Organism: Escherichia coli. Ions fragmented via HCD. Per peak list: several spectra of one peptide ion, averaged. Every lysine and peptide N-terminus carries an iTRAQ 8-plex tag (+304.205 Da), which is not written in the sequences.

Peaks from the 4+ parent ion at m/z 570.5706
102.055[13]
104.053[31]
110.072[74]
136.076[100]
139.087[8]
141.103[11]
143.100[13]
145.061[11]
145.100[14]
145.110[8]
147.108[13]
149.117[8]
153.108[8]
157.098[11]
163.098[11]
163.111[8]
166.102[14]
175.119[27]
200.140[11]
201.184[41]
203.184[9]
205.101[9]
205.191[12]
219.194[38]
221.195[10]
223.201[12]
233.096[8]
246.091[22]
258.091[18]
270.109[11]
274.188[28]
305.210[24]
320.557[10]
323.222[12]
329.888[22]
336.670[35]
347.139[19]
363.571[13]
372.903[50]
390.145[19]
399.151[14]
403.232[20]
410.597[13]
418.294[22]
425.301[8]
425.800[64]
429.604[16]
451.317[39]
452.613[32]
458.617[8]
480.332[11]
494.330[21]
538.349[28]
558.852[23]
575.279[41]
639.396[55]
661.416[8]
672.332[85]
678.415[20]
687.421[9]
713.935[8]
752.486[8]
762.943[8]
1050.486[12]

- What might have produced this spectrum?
  IKHEIGSAYPGDEVR (almost certain, 99%)

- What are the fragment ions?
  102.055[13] imm E
104.053[31] unknown
110.072[74] imm H
136.076[100] imm Y
139.087[8] unknown
141.103[11] unknown
143.100[13] unknown
145.061[11] int. GS
145.100[14] unknown
145.110[8] unknown
147.108[13] unknown
149.117[8] unknown
153.108[8] unknown
157.098[11] unknown
163.098[11] unknown
163.111[8] unknown
166.102[14] unknown
175.119[27] y1
200.140[11] unknown
201.184[41] unknown
203.184[9] unknown
205.101[9] unknown
205.191[12] unknown
219.194[38] unknown
221.195[10] unknown
223.201[12] unknown
233.096[8] unknown
246.091[22] unknown
258.091[18] unknown
270.109[11] int. PGD
274.188[28] y2
305.210[24] whole tag
320.557[10] unknown
323.222[12] unknown
329.888[22] b3(3+)
336.670[35] y6(2+)
347.139[19] unknown
363.571[13] unknown
372.903[50] b4(3+)
390.145[19] unknown
399.151[14] int. PGDE
403.232[20] y3
410.597[13] b5(3+)
418.294[22] b1
425.301[8] unknown
425.800[64] b2(2+)
429.604[16] b6(3+)
451.317[39] unknown
452.613[32] unknown
458.617[8] b7(3+)
480.332[11] unknown
494.330[21] b3(2+)
538.349[28] unknown
558.852[23] b4(2+)
575.279[41] y5
639.396[55] unknown
661.416[8] unknown
672.332[85] y6
678.415[20] b7-H2O(2+)
687.421[9] b7(2+)
713.935[8] b8-H2O(2+)
752.486[8] unknown
762.943[8] unknown
1050.486[12] y10

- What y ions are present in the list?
  y1, y2, y3, y5, y6 and y10.

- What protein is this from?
  Cell shape-determining protein MreB (mreB, P0A9X4), residues 218 to 232.

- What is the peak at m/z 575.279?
  The signal at m/z 575.279 corresponds to y5, namely the last 5 residues (GDEVR), charge 1+.

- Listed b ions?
  b1, b2, b3, b4, b5, b6 and b7.